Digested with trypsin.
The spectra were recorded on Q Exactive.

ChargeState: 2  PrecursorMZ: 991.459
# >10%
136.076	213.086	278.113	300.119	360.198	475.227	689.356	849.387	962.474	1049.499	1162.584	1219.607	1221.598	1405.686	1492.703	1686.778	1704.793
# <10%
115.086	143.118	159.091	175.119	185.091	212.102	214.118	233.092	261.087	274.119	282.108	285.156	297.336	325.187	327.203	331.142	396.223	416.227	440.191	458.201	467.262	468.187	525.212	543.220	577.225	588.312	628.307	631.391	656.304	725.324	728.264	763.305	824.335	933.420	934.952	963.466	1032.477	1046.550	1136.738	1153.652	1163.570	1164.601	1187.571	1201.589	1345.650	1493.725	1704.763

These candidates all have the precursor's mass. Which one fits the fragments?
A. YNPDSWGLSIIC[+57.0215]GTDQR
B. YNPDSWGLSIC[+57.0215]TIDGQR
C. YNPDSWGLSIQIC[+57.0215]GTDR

Best fit: B
b and y ion matches: 13 for A, 16 for B and 13 for C.

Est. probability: 99%
Peaks accounted for: 136.076 (Imm-Y), 159.091 (Imm-W), 175.119 (y1), 185.091 (internal PD-28), 212.102 (internal NP), 213.086 (internal PD), 261.087 (b2-17), 274.119 (internal SW), 278.113 (b2), 282.108 (internal PDS-18), 300.119 (internal PDS), 331.142 (internal SWG), 360.198 (y3), 458.201 (y4-17), 475.227 (y4), 543.220 (internal PDSWG), 577.225 (b5), 588.312 (y5), 656.304 (internal PDSWGL), 689.356 (y6), 763.305 (b6), 849.387 (y7), 962.474 (y8), 1032.477 (y9-17), 1049.499 (y9), 1162.584 (y10), 1201.589 (y11-18), 1219.607 (y11), 1405.686 (y12), 1492.703 (y13), 1686.778 (y15-18), 1704.793 (y15)